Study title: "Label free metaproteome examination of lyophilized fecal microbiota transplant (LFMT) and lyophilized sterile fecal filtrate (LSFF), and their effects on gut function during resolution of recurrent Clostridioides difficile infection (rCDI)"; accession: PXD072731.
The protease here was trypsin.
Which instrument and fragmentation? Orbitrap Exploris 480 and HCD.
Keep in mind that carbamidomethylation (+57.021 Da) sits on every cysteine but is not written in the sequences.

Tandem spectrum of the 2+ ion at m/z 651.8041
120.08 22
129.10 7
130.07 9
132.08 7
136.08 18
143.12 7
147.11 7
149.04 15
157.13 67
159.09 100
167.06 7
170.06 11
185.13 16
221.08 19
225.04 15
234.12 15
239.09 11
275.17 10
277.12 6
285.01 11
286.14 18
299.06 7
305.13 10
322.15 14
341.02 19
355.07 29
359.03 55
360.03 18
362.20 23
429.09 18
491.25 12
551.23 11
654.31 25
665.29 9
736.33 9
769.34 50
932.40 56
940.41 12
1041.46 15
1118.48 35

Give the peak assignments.
147.11 → y1
275.17 → y3
362.20 → y4
491.25 → y5
654.31 → y6
769.34 → y7
932.40 → y8
1118.48 → y9
185.13 → b2
129.10 → y1-H2O
551.23 → y9-NH3^2
157.13 → a2
136.08 → immonium Y
159.09 → immonium W

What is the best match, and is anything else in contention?
AIWYDYESGAK (prob. 0.99)

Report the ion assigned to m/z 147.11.
The signal at m/z 147.11 corresponds to y1, namely the last residue (K), charge 1+.

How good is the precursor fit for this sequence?
The calculated m/z is 651.8037, so the error is +0.6 ppm.

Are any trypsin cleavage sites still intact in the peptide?
Missed sites: 0.

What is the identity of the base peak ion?
The peak at m/z 159.09 is the ion immonium W, which here means the immonium ion of tryptophan.